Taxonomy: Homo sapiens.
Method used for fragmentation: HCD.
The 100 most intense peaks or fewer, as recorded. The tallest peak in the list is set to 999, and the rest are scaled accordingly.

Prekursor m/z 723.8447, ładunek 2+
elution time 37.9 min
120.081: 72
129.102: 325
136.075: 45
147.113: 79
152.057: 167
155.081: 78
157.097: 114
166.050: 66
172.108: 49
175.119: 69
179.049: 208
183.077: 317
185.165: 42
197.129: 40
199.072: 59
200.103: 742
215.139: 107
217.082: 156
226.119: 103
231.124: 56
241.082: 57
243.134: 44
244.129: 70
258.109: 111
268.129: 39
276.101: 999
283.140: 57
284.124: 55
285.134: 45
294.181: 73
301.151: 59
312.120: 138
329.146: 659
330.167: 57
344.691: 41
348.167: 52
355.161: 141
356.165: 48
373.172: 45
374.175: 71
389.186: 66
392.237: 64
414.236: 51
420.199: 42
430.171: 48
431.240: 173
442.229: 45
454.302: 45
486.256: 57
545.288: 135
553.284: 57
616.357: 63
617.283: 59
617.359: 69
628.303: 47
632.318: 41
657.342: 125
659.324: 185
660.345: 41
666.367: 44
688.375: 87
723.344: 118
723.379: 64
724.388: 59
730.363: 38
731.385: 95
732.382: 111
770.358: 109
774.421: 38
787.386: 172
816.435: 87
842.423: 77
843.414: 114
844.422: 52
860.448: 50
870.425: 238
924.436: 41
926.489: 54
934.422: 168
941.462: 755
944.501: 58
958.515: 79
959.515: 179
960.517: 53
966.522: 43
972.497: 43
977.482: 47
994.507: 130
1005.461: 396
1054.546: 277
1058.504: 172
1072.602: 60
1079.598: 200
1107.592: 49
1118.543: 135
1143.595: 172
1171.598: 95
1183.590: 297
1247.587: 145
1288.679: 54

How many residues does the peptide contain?
Length: 12 residues.

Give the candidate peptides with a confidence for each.
AQEIAM[+15.9949]QNRLPC[+57.0215]
Estimated confidence: very strong
Also possible: n/a

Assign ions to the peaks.
179.049 is y1+; 276.101 is y2+; 389.186 is y3+; 545.288 is y4+; 659.324 is y5+; 787.386 is y6+; 934.422 is y7+; 1005.461 is y8+; 1118.543 is y9+; 1247.587 is y10+; 200.103 is b2+; 329.146 is b3+; 442.229 is b4+; 1058.504 is b9+; 1171.598 is b10+; 870.425 is y7-CH4SO+; 941.462 is y8-CH4SO+; 1054.546 is y9-CH4SO+; 1183.590 is y10-CH4SO+; 183.077 is b2-NH3+; 312.120 is b3-NH3+; 770.358 is b7-H2O+; 994.507 is b9-CH4SO+; 1107.592 is b10-CH4SO+; 172.108 is a2+; 301.151 is a3+; 414.236 is a4+; 1143.595 is a10+; 215.139 is int. EI-CO; 243.134 is int. EI; 258.109 is int. QE

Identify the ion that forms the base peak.
m/z 276.101, ion y2+, the last 2 residues (PC), charge 1+.

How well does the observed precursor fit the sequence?
Compared with the calculated m/z (723.8450), the error amounts to -0.5 ppm.

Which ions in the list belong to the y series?
y1, y2, y3, y4, y5, y6, y7, y8, y9 and y10.

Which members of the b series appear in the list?
b2, b3, b4, b9 and b10.